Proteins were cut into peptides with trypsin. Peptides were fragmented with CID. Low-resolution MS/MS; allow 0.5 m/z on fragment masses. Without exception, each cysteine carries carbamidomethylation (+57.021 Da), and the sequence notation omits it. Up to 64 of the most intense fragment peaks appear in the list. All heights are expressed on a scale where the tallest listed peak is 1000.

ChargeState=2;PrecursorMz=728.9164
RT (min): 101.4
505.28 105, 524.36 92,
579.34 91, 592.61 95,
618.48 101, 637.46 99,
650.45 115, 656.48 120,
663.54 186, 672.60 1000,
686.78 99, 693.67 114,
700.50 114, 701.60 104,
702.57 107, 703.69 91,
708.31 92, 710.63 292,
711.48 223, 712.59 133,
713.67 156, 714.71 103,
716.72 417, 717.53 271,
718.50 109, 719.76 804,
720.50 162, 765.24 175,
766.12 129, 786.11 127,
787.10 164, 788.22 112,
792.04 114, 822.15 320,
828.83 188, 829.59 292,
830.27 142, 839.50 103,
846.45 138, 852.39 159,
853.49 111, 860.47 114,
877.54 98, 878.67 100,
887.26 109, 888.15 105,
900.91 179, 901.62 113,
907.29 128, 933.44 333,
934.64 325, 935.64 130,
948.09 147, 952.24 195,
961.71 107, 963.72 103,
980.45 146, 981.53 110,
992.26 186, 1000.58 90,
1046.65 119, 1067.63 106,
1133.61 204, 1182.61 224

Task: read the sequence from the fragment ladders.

The precursor at m/z 728.9164 with charge 2+ has a neutral mass of 1455.818 Da.

y series (read from the C-terminus; start 19.018, water plus a proton):
y? 505.28: +486.26 = a gap (residues unknown)
y? 618.48: +113.20 = L/I
y? 846.45: +227.97 = a gap consistent with D + L/I, or E + V, or M + P, or N + N
y? 933.44: +86.99 = S
y? 1046.65: +113.21 = L/I
y? 1133.61: +86.96 = S
From the final y ion to the whole peptide (MH+): 323.22 = a gap consistent with C(+57.02) + Y, or H + W

b series | from N-terminus | start H+ (1.007):
b? 524.36: +523.35 = a gap (residues unknown)
b? 839.50: +315.14 = a gap consistent with E + W
b? 1067.63: +228.13 = a gap consistent with D + L/I, or E + V, or M + P, or N + N
b? 1182.61: +114.98 = D
Remainder from the last b ion to MH+ minus water: 256.20 = maybe K/Q + K/Q

Across the two ladders, b 1067.63 to the complement of y 505.28: 115.08 = D

These singly charged ions give only part of the sequence: {323.22}SLS{227.97}LDD{256.20}. Mass does not tell L from I, so L stands for either.

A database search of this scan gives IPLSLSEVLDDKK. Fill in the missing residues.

IPL weighs 323.221, for the gap of 323.22.
EV weighs 228.111, for the gap of 227.97.
KK weighs 256.190, for the gap of 256.20.
Peptide mass: 1455.818 Da (calculated).

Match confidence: high, 99%
Peak labels: 505.28 is y4, 524.36 is b5, 618.48 is y5, 672.60 is y12^2, 719.76 is prec-H2O^2, 839.50 is b8, 846.45 is y7, 933.44 is y8, 1046.65 is y9, 1067.63 is b10, 1133.61 is y10, 1182.61 is b11